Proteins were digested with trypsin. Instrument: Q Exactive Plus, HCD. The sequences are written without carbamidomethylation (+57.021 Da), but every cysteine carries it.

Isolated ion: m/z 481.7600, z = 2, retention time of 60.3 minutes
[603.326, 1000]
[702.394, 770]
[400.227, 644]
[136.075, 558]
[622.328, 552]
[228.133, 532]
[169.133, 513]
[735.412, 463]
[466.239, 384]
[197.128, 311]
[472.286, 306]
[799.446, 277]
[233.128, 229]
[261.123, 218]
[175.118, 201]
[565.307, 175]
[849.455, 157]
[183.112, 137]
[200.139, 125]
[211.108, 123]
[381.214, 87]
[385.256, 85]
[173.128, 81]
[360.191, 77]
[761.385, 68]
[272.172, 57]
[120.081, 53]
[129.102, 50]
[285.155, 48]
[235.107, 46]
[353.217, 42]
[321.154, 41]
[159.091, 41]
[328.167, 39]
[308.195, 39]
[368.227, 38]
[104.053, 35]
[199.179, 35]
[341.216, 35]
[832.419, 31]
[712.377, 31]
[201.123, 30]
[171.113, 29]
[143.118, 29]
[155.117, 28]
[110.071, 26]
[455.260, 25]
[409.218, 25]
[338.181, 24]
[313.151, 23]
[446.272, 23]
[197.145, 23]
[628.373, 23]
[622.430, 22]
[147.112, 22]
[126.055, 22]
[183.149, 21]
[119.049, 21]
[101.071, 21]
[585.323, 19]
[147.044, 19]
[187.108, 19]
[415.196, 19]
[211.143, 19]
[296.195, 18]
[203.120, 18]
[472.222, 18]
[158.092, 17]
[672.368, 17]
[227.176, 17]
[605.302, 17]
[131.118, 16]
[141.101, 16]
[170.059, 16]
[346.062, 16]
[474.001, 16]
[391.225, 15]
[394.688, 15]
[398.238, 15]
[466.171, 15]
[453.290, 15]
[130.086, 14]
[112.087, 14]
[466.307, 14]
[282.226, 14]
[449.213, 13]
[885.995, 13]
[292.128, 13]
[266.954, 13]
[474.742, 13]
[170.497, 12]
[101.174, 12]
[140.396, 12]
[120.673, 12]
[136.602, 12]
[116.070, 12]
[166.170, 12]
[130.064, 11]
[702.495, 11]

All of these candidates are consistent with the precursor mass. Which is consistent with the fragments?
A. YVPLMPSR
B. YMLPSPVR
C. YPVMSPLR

C: YPVMSPLR.

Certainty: 99%
Fragment matches: 104.05 immonium M, 112.09 immonium R-NH3, 136.08 immonium Y, 158.09 y(1)-NH3, 169.13 int(PV-CO), 175.12 y(1), 183.15 int(PL-CO), 197.13 int(PV), 211.14 int(PL), 228.13 y(4)-NH3²⁺, 233.13 a(2), 261.12 b(2), 328.17 int(PVM), 360.19 b(3), 368.23 y(3)-NH3, 385.26 y(3), 391.23 y(7)-H2O²⁺, 400.23 y(7)²⁺, 415.20 int(PVMS), 455.26 y(4)-NH3, 472.29 y(4), 603.33 y(5), 702.39 y(6), 799.45 y(7)